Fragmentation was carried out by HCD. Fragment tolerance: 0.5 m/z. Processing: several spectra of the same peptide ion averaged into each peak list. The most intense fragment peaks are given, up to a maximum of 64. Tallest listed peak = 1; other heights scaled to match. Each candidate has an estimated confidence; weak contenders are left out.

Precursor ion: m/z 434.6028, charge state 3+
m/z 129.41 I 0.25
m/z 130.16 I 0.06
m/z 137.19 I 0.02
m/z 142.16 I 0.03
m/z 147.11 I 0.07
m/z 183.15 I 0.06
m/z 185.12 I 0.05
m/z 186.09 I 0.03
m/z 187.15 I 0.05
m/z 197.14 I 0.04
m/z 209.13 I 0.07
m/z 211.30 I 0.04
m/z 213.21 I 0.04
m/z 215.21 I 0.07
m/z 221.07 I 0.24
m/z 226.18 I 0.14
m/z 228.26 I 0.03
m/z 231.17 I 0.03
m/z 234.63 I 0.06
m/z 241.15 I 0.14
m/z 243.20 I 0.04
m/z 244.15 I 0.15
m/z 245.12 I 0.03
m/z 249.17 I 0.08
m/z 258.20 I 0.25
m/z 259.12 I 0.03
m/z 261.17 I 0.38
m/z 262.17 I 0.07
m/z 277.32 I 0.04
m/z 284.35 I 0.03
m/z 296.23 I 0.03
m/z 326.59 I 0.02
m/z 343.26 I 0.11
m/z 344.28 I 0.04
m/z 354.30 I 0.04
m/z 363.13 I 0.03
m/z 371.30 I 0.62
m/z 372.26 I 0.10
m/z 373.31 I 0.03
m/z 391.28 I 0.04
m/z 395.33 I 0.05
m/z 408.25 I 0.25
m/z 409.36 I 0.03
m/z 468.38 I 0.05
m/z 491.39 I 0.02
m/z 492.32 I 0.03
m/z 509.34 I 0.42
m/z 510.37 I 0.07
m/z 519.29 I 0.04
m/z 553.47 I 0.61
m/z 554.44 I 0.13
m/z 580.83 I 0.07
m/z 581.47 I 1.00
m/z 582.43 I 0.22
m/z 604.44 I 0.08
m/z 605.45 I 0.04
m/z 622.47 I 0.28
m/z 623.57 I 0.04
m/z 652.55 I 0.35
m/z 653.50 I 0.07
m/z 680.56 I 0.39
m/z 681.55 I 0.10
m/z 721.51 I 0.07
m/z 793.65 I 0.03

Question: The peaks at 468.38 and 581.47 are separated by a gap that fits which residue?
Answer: The match is leucine or isoleucine (L/I): gap 113.09, residue mass 113.08.

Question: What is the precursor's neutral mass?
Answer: 1300.787 Da, calculated as (m/z − 1.00728) × 3.

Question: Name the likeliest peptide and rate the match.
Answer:
#1 TRLPLVLTFNK, high, 99%

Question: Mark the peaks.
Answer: y1 147.11, b2-NH3 241.15, y2-H2O 243.20, y2-NH3 244.15, b2 258.20, y2 261.17, a3 343.26, b3-NH3 354.30, b3 371.30, b3 M+1 372.26, y3-NH3 391.28, y3 408.25, y3 M+1 409.36, b4 468.38, y4-NH3 492.32, y4 509.34, y4 M+1 510.37, b5 581.47, b5 M+1 582.43, y5-H2O 604.44, y5-H2O M+1 605.45, y5 622.47, y5 M+1 623.57, b6 680.56, b6 M+1 681.55, y6 721.51, b7 793.65

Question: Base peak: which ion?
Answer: The signal at m/z 581.47 corresponds to b5, namely the first 5 residues (TRLPL), charge 1+.

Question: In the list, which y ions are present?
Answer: y1, y2, y3, y4, y5 and y6.

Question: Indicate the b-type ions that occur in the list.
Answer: b2, b3, b4, b5, b6 and b7.

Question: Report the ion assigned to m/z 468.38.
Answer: The peak at m/z 468.38 is b4: the first 4 residues (TRLP), charge 1+.